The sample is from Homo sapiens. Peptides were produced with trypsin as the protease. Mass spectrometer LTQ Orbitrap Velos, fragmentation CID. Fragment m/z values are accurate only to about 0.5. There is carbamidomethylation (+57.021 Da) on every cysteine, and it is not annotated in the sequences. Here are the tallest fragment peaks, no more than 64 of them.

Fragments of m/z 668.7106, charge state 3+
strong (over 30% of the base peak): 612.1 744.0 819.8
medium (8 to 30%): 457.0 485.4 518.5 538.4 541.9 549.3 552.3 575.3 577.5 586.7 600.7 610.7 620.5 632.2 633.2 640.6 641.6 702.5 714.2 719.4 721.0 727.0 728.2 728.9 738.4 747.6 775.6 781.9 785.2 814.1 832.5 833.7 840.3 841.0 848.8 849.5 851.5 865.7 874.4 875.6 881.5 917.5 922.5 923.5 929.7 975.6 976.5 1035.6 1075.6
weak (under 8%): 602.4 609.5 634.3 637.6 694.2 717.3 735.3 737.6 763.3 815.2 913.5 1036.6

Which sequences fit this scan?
{"GLHQLGLIHLAIHYYQK": "very strong, 99%"}

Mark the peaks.
738.4 = y5+ | 851.5 = y6+ +I | 922.5 = y7+ +A | 1035.6 = y8+ +L | 518.5 = y8++ | 785.2 = y13++ | 917.5 = y15++ +HQ | 612.1 = y15+++ | 549.3 = b5+ | 719.4 = b7+ +GL | 832.5 = b8+ +I | 485.4 = b9++ +H | 541.9 = b10++ +L | 702.5 = b13++ +AIH | 865.7 = b15++ +YY | 929.7 = b16++ +Q | 577.5 = b11++ or b15+++ | 833.7 = b8+ isotope | 923.5 = y7+ isotope | 1036.6 = y8+ isotope